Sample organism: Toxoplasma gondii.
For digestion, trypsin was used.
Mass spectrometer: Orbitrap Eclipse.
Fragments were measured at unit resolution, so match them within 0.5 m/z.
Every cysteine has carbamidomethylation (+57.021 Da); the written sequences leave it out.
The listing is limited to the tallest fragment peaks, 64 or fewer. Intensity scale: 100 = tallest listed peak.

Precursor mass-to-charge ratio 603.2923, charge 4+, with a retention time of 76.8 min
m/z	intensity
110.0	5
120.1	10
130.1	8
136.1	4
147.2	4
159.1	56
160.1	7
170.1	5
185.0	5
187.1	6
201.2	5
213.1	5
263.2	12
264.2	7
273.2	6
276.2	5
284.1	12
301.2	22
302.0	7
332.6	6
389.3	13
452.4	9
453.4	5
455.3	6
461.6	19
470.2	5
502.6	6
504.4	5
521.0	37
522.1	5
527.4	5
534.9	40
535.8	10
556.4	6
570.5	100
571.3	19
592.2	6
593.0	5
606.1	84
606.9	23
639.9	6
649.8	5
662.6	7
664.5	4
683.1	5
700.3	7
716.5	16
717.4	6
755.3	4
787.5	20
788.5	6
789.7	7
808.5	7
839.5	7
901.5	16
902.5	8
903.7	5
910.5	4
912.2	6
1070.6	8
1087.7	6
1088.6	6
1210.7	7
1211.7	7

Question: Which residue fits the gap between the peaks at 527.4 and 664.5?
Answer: The step is 137.1; histidine (H) has residue mass 137.1 and matches it.

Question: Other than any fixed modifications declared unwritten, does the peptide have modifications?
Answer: No, none to report.

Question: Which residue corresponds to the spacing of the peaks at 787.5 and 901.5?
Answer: The residue mass of asparagine (N) is 114.0, which matches the gap of 114.0.

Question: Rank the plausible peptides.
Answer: HYPEHLSGFAAIWNADPDLEK, 0.99

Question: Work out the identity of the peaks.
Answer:
m/z 120.1: imm(F)
m/z 136.1: imm(Y)
m/z 147.2: y1+
m/z 159.1: imm(W)
m/z 273.2: a2+
m/z 276.2: y2+
m/z 301.2: b2+
m/z 389.3: y3+
m/z 452.4: b8-H2O++
m/z 461.6: b8++
m/z 504.4: y4+
m/z 527.4: b4+
m/z 534.9: b9++
m/z 570.5: b10++
m/z 606.1: b11++
m/z 662.6: b12++
m/z 664.5: b5+
m/z 716.5: y6+
m/z 717.4: y6+ isotope
m/z 787.5: y7+
m/z 788.5: y7+ isotope
m/z 901.5: y8+
m/z 902.5: y8+ isotope
m/z 1070.6: y9-NH3+
m/z 1087.7: y9+
m/z 1210.7: b11+
m/z 1211.7: b11+ isotope